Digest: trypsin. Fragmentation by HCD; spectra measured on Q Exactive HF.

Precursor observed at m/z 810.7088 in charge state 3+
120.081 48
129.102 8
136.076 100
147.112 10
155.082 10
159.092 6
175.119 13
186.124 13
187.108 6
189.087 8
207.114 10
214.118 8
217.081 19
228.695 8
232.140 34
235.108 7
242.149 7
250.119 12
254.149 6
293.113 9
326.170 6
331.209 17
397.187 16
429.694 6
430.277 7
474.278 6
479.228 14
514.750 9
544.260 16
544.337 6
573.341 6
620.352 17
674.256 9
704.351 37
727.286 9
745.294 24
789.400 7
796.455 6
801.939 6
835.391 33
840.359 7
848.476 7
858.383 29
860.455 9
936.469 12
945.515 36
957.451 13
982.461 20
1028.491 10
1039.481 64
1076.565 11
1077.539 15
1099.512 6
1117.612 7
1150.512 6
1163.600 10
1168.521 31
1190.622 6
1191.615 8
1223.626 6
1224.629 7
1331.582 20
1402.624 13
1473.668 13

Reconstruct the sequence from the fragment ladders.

The neutral mass is 2429.105 Da for the 3+ precursor at m/z 810.7088.

y series read C-terminus first; origin at water plus a proton (19.018):
y1 175.119: +156.101 = R
y2 232.140: +57.021 = G
y3 331.209: +99.069 = V
y4 430.277: +99.068 = V
y6 704.351: +274.074 = a gap consistent with C(+57.02) + N
y7 835.391: +131.040 = M
y8 982.461: +147.070 = F
y9 1039.481: +57.020 = G
y10 1168.521: +129.040 = E
y11 1331.582: +163.061 = Y
y12 1402.624: +71.042 = A
y13 1473.668: +71.044 = A
From the last y ion to the whole peptide (MH+): 956.44 = residues not identified by this step

b series read N-terminus first; origin at a proton (1.007):
b2 217.081: +216.074 = a gap consistent with D + T, or E + S
b(n) 674.256: +457.175 = residues not identified by this step
b(n) 745.294: +71.038 = A
b(n) 858.383: +113.089 = L/I
b(n) 957.451: +99.068 = V
b(n) 1028.491: +71.040 = A

Putting the steps together: <gap 216.074><gap 457.175>ALVAAYEGFM<gap 274.074>VVGR. This is not a full sequence. L stands for leucine or isoleucine, which have the same mass.

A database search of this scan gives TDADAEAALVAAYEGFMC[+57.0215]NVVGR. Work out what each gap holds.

TD accounts for the 216.074 gap (calc. 216.075).
ADAEA accounts for the 457.175 gap (calc. 457.181).
C[+57.0215]N accounts for the 274.074 gap (calc. 274.074).
The peptide's calculated mass is 2429.099 Da.

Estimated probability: 0.99
Assigned peaks:
| m/z | ion |
|---|---|
| 120.081 | Imm-F |
| 136.076 | Imm-Y |
| 175.119 | y1 |
| 186.124 | int(NV-CO) |
| 189.087 | a2 |
| 207.114 | int(AY-CO) |
| 214.118 | int(NV) |
| 217.081 | b2 |
| 232.140 | y2 |
| 235.108 | int(AY) |
| 242.149 | int(VAA) |
| 293.113 | int(YE) |
| 331.209 | y3 |
| 430.277 | y4 |
| 674.256 | b7 |
| 704.351 | y6 |
| 727.286 | b8-H2O |
| 745.294 | b8 |
| 835.391 | y7 |
| 858.383 | b9 |
| 957.451 | b10 |
| 982.461 | y8 |
| 1028.491 | b11 |
| 1039.481 | y9 |
| 1150.512 | y10-H2O |
| 1168.521 | y10 |
| 1331.582 | y11 |
| 1402.624 | y12 |
| 1473.668 | y13 |